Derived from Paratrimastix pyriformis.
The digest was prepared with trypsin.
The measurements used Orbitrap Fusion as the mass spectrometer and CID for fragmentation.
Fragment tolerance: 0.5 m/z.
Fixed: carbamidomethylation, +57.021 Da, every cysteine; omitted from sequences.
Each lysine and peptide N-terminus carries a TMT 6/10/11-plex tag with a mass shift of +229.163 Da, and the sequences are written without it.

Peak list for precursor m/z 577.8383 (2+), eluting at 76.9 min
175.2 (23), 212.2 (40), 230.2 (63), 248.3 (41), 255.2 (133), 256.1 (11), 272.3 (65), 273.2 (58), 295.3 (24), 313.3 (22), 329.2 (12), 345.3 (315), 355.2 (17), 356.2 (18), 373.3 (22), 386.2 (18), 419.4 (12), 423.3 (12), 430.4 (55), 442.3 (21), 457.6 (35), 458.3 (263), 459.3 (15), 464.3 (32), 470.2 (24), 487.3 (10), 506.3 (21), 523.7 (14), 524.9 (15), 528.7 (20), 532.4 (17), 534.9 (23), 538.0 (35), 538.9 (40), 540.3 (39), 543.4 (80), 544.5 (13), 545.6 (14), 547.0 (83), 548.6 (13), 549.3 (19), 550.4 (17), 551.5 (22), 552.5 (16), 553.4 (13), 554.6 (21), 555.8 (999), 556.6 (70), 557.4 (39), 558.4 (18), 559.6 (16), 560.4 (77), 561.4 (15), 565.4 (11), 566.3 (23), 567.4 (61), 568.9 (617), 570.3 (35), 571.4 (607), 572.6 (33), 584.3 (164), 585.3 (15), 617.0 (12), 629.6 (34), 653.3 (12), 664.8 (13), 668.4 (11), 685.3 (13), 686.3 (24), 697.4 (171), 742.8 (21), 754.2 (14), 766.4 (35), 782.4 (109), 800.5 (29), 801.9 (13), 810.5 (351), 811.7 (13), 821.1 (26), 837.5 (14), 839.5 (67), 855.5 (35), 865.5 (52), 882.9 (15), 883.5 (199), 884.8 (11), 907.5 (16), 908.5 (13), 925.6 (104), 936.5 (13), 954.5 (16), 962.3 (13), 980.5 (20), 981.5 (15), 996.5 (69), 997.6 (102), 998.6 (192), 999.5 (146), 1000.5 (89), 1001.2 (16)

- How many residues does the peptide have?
  8 residues long.

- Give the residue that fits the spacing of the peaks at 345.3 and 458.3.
  Between the peaks lies a gap of 113.0, matching leucine or isoleucine (L/I), for which the residue mass is 113.1.

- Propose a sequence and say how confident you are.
  DLLPNTPR
Est. probability: 99%
Alternative assignments: none

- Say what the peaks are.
  568.9 prec-H2O^2
571.4 b3
810.5 y7
345.3 b1
458.3 b2
883.5 b6
697.4 y6
584.3 y5
255.2 y2-NH3
782.4 b5
543.4 a3
272.3 y2
567.4 y5-NH3
430.4 a2
865.5 b6-H2O
855.5 a6
470.2 y4-NH3
566.3 y5-H2O
175.2 y1
373.3 y3
980.5 b7
585.3 y5 iso1
981.5 b7 iso1
459.3 b2 iso1

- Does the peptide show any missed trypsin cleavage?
  No missed sites.